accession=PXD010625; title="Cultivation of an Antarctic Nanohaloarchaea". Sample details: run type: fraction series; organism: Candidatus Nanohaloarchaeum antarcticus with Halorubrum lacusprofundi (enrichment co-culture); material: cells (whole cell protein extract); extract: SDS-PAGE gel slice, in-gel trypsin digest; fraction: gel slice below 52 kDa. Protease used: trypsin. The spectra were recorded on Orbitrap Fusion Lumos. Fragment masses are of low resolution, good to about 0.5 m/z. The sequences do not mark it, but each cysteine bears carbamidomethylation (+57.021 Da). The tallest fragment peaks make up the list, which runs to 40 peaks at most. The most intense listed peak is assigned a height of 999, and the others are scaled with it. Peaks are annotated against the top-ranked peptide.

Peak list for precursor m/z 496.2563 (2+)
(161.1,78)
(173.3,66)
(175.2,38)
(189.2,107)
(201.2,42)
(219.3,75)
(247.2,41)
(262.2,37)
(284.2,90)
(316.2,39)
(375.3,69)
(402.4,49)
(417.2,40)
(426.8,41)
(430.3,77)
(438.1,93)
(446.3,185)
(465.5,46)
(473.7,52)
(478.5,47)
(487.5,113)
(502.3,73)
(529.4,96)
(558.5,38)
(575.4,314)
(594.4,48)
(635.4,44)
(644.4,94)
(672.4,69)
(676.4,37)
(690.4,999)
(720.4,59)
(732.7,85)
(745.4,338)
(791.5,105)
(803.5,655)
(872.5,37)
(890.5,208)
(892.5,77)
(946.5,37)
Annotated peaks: 161.1 [a2], 175.2 [y1], 189.2 [b2], 262.2 [y2], 284.2 [b3-H2O], 375.3 [y3], 402.4 [y7++], 417.2 [b4], 446.3 [y4], 487.5 [parent-H2O++], 575.4 [y5], 672.4 [y6-H2O], 690.4 [y6], 803.5 [y7], 872.5 [y8-H2O], 890.5 [y8]
Sequence: TSIDEAISR
Chance of being right: 99%
Molecular formula: C40H70N12O17
Calculated mass: 990.4982 Da
Error: -0.1 ppm
Explained intensity: 64%
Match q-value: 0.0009
Residues whose order the peaks leave open: none